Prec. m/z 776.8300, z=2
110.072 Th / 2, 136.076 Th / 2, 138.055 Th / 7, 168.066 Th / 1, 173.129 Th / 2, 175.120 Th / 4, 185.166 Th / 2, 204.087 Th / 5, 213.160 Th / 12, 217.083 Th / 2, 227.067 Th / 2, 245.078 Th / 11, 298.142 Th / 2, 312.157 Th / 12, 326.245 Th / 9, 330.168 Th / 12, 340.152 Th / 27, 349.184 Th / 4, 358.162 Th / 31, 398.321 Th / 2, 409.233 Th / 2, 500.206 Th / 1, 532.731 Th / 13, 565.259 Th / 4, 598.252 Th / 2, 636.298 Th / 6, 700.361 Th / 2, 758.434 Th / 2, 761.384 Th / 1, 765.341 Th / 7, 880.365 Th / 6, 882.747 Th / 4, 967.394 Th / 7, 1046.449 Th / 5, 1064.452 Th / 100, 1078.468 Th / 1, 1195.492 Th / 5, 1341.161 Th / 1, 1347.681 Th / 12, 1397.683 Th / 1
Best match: (ac)-DSLMPSDEASESSR
Match confidence: 0.99
Mods: acetylation on the N-terminus
Formula: C60H97N17O29S
Theoretical neutral mass: 1551.6359 Da
Bonds covered: 10 of 13
Fragment annotation:
175.120  y1
217.083  a2
227.067  b2-H2O
245.078  b2
330.168  a3
340.152  b3-H2O
349.184  y3
358.162  b3
532.731  y10(2+)
565.259  y5
598.252  y11(2+)
636.298  y6
765.341  y7
880.365  y8
967.394  y9
1046.449  y10-H2O
1064.452  y10
1195.492  y11

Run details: organism=Homo sapiens. Digestion of the proteins employed trypsin. The data were collected using HCD fragmentation.